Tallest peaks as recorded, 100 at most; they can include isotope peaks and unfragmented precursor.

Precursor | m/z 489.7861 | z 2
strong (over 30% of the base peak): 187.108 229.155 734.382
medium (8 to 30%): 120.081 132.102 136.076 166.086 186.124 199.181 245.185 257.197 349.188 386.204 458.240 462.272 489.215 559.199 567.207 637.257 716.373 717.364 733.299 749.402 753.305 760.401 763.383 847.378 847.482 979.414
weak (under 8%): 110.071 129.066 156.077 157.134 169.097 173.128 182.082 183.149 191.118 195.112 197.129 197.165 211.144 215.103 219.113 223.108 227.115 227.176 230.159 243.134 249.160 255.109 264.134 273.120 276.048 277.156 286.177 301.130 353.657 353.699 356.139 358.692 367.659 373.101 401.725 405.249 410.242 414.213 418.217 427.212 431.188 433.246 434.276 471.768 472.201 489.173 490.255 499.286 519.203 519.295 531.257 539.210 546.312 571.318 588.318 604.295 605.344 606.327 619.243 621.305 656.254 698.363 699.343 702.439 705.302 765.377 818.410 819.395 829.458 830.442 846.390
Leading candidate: GKYLGSQIL
ID confidence: 0.99
PTMs: none
Chemical formula: C45H75N11O13
Calculated monoisotopic mass: 977.5546 Da
Precursor mass error: +3.1 ppm
Bonds covered: 7 of 8
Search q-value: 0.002
Labelled peaks:
132.10  y1
136.08  immonium Y
169.10  b2-NH3
186.12  b2
227.18  y2-H2O
245.19  y2
255.11  internal-GSQ-H2O
273.12  internal-GSQ
349.19  b3
358.69  b7-H2O²⁺
386.20  internal-LGSQ
405.25  internal-KYL
434.28  a4
462.27  b4
499.29  y5-H2O
519.30  b5
588.32  b6-H2O
606.33  b6
716.37  b7-H2O
717.36  b7-NH3
734.38  b7
829.46  b8-H2O
830.44  b8-NH3

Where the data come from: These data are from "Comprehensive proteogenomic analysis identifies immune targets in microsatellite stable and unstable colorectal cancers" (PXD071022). Sample: Homo sapiens. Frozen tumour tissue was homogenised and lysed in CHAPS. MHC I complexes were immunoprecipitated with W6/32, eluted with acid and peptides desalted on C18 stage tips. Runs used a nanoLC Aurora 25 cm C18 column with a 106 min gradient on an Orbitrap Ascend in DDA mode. Experimental condition: material: primary tumor tissue (colon); clinical group: colorectal adenocarcinoma; extract: HLA class I peptides (W6/32 immunoprecipitation). The peptides were not produced by a protease digestion step. Data were collected on Orbitrap Ascend.